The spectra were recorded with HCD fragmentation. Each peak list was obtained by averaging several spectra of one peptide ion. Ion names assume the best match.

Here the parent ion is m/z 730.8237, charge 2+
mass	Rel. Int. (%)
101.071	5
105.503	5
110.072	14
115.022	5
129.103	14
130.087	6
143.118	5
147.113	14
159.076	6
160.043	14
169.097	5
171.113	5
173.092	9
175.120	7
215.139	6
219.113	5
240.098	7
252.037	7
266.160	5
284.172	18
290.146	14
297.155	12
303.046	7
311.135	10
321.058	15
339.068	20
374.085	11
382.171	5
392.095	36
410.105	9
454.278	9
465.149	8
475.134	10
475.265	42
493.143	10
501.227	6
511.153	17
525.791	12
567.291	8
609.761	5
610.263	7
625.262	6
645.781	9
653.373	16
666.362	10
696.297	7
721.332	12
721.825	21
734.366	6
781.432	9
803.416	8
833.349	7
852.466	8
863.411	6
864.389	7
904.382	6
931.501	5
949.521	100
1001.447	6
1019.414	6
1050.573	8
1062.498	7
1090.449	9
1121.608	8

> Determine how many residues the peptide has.
The peptide has 13 residues.

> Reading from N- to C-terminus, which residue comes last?
It is arginine (R).

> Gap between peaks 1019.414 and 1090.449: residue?
The gap is 71.035, which matches alanine (A), residue mass 71.037.

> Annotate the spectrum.
175.120	y1 +R
290.146	y2 +D
625.262	y5 +YGD
696.297	y6 +A
833.349	y7 +H
904.382	y8 +A
1019.414	y9 +D
1090.449	y10 +A
609.761	y11++ +Q
215.139	a2
721.825	parent-H2O++
101.071	imm(Q)
110.072	imm(H)
610.263	y11++ 13C

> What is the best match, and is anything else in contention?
{"ELQADAHAYGDDR": "99%"}

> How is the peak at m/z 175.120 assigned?
You are looking at y1 at m/z 175.120, which corresponds to the last residue (R), charge 1+.

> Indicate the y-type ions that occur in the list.
y1, y2, y5, y6, y7, y8, y9, y10 and y11.